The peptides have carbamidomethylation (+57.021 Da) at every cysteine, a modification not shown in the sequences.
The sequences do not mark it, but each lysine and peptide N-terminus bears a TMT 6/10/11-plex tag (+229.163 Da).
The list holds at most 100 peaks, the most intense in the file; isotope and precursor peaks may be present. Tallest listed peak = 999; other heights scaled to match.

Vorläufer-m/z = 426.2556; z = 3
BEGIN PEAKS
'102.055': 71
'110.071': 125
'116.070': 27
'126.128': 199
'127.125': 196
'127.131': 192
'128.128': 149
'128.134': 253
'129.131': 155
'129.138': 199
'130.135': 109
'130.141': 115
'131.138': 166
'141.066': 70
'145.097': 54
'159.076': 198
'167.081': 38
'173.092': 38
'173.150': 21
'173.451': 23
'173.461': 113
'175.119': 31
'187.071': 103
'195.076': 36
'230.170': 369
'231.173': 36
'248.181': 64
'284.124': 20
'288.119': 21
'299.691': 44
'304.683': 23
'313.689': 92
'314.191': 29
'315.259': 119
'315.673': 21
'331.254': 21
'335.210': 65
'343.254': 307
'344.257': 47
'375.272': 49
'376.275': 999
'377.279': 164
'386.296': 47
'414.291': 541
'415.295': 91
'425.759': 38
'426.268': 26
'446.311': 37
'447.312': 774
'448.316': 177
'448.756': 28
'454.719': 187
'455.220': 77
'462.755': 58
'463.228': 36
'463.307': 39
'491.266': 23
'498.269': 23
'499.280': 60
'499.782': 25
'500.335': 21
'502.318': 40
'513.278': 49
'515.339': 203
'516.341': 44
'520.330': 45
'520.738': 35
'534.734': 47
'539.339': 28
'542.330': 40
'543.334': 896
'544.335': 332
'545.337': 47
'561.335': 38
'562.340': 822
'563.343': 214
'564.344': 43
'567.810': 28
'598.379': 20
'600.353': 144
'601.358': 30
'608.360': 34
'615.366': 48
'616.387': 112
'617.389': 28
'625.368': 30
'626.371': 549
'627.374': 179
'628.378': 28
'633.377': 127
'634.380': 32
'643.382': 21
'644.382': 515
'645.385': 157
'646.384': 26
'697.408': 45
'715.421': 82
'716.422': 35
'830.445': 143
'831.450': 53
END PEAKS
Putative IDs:
1. IAETADAK	99%
Modified residues: only the fixed ones
Molecular formula: C50[13C]8H99N11[15N]2O18
Mass error: +0.7 ppm
Explained intensity: 83%
From protein: Tektin-3 (TEKT3, Q9BXF9)
Location: 351-358
Identified fragments: 102.055 immonium E, 126.128 reporter ion, 127.125 reporter ion, 127.131 reporter ion, 128.128 reporter ion, 128.134 reporter ion, 129.131 reporter ion, 129.138 reporter ion, 130.135 reporter ion, 130.141 reporter ion, 131.138 reporter ion, 145.097 TA-CO internal, 159.076 AD-CO internal, 173.092 TA internal, 187.071 AD internal, 230.170 intact tag, 231.173 intact tag 13C, 288.119 TAD internal, 315.259 a(1), 343.254 b(1), 344.257 b(1) 13C, 376.275 y(1), 377.279 y(1) 13C, 386.296 a(2), 414.291 b(2), 415.295 b(2) 13C, 447.312 y(2), 448.316 y(2) 13C, 515.339 a(3), 516.341 a(3) 13C, 543.334 b(3), 544.335 b(3) 13C, 545.337 b(3) 13C2, 562.340 y(3), 563.343 y(3) 13C, 564.344 y(3) 13C2, 615.366 y(4)-H2O, 616.387 a(4), 617.389 a(4) 13C, 626.371 b(4)-H2O, 627.374 b(4)-H2O 13C, 628.378 b(4)-H2O 13C2, 633.377 y(4), 634.380 y(4) 13C, 644.382 b(4), 645.385 b(4) 13C, 646.384 b(4) 13C2, 697.408 b(5)-H2O, 715.421 b(5), 716.422 b(5) 13C, 830.445 b(6), 831.450 b(6) 13C

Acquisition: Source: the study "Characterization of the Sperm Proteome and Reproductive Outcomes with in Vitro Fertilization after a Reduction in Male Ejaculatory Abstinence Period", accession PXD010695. Sampled organism(s): Homo sapiens. Sample details: material: sperm from semen; clinical group: normal. Proteins were proteolysed with trypsin. Setup: Orbitrap Fusion, HCD.